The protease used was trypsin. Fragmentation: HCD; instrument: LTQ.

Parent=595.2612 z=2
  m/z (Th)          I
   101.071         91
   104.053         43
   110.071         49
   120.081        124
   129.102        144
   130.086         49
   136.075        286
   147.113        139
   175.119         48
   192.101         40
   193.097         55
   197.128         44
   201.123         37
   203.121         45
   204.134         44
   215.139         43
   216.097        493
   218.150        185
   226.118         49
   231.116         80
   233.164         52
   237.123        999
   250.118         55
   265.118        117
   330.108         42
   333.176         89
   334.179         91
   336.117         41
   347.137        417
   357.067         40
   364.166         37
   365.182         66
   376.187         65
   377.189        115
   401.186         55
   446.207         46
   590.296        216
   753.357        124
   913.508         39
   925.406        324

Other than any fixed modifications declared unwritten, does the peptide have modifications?
None to report.

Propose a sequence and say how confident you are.
TYGDYPQSMK (0.99)

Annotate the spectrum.
* 101.07 = immonium Q
* 104.05 = immonium M
* 129.10 = y1-H2O
* 130.09 = y1-NH3
* 136.08 = immonium Y
* 147.11 = y1
* 216.10 = internal QS
* 226.12 = internal PQ
* 237.12 = a2
* 265.12 = b2
* 336.12 = internal YGD
* 347.14 = internal QSM
* 365.18 = y3
* 590.30 = y5
* 753.36 = y6
* 925.41 = y8